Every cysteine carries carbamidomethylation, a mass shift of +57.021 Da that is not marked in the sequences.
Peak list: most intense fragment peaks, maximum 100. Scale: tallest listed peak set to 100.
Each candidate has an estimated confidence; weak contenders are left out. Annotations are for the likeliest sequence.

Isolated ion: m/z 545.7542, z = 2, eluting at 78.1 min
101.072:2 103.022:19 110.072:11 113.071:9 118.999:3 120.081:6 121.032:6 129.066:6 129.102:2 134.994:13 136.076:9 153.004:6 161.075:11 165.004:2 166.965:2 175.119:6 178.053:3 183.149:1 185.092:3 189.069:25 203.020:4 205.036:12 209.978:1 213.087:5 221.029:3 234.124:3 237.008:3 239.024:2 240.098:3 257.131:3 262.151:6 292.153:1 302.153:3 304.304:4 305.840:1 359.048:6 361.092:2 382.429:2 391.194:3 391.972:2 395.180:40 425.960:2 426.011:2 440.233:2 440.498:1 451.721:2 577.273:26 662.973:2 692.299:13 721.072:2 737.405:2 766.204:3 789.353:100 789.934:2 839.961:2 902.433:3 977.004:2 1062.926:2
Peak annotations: {"y1 +R": 175.119, "y2 +S": 262.151, "y3 +E": 391.194, "y4 +W": 577.273, "y5 +D": 692.299, "y6 +P": 789.353, "y6++": 395.180, "y7 +I": 902.433, "y7++": 451.721, "b2 +GM": 189.069, "b3 +I": 302.153, "a2": 161.075, "int(PD-CO)": 185.092, "int(PD)": 213.087}
Peptide: GMIPDWESR
ID confidence: 99%
Elemental formula: C47H71N13O15S
Calculated monoisotopic mass: 1089.4913 Da
Error: +2.3 ppm
Intensity explained: 58%
Protein match: Zinc finger protein 181 (ZNF181, Q2M3W8)
Protein positions: 73-81

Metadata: This sample is of Homo sapiens origin. Sample conditions: strain: U2OS; material: cells; method: Q Exactive HF. The digest was prepared with trypsin. For these spectra the fragmentation method was HCD.